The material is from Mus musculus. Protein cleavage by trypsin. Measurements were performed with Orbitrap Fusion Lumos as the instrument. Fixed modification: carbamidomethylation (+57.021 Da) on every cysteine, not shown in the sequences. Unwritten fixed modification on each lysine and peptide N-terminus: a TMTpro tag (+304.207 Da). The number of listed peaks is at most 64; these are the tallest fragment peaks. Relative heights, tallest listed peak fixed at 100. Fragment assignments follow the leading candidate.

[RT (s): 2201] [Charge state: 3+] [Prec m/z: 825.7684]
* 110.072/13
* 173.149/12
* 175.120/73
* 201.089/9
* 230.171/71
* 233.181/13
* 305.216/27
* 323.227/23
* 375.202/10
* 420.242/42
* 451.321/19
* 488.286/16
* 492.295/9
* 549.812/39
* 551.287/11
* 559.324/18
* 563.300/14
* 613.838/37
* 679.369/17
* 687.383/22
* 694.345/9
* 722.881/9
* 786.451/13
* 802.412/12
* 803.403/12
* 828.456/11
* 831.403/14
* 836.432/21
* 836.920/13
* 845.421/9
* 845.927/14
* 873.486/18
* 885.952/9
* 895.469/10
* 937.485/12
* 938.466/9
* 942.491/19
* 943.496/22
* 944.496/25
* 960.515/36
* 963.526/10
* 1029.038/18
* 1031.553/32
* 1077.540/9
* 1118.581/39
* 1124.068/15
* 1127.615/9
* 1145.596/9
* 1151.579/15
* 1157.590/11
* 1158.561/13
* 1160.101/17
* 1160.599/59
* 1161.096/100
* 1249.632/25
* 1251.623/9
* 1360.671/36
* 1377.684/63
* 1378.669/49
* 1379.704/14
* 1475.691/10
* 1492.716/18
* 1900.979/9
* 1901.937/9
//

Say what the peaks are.
y1 (175.12) | internal-AE (201.09) | cleaved tag (305.22) | y3 (375.20) | b1 (420.24) | y4 (488.29) | b3^2 (492.30) | b4^2 (549.81) | b2 (551.29) | y5 (559.32) | b5^2 (613.84) | b6^2 (679.37) | y6 (687.38) | b7^2 (722.88) | y7 (786.45) | b10-H2O^2 (836.43) | b10-NH3^2 (836.92) | b10^2 (845.42) | b10^2+i (845.93) | y8 (873.49) | b11-H2O^2 (885.95) | y9-H2O (942.49) | y9-NH3 (943.50) | y9-NH3+i (944.50) | y9 (960.52) | y10 (1031.55) | y11 (1118.58) | y12 (1249.63) | y13-NH3 (1360.67) | y13 (1377.68) | y14-NH3 (1475.69) | y14 (1492.72)

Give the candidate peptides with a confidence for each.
{"DMKDQMSASSVQALAER": "99%"}

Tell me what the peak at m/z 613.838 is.
That peak, m/z 613.838, is b5^2: the first 5 residues (DMKDQ), charge 2+.